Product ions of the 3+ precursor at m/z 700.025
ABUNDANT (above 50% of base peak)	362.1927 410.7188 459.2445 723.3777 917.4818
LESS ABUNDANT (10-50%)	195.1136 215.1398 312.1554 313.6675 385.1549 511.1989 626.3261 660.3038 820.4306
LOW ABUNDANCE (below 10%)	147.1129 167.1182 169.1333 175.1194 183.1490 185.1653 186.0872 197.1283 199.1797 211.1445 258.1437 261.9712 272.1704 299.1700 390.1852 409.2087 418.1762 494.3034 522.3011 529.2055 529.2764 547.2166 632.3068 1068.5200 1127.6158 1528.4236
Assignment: EIC[Carbamidomethyl]SGLPVDPLPPPPPQER 99%
PTMs: carbamidomethylation on C3; Molecular formula: C93H148N24O29S; Intensity explained: 89%; Bonds covered: 9 of 18
Fragment ions:
| m/z | ion |
|---|---|
| 167.1182 | PP-CO internal |
| 169.1333 | PV-CO internal |
| 175.1194 | y(1) |
| 183.1490 | LP-CO internal |
| 195.1136 | PP internal |
| 197.1283 | PV internal |
| 211.1445 | LP internal |
| 215.1398 | a(2) |
| 258.1437 | SGL internal |
| 312.1554 | PVD internal |
| 313.6675 | y(5)^2+ |
| 362.1927 | y(6)^2+ |
| 385.1549 | b(3)-H2O |
| 409.2087 | PVDP internal |
| 410.7188 | y(7)^2+ |
| 418.1762 | IC[Carbamidomethyl]SG internal |
| 459.2445 | y(8)^2+ |
| 529.2055 | b(5)-H2O |
| 529.2764 | y(4) |
| 547.2166 | b(5) |
| 626.3261 | y(5) |
| 632.3068 | a(6) |
| 660.3038 | b(6) |
| 723.3777 | y(6) |
| 820.4306 | y(7) |
| 917.4818 | y(8) |
| 1127.6158 | y(10) |

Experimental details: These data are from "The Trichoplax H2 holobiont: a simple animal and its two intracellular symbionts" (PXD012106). In terms of species, the sample is from Trichoplax sp. H2. The sample: material: whole animals. Digestion protease: trypsin. The instrument was Q Exactive, and the fragmentation method was HCD.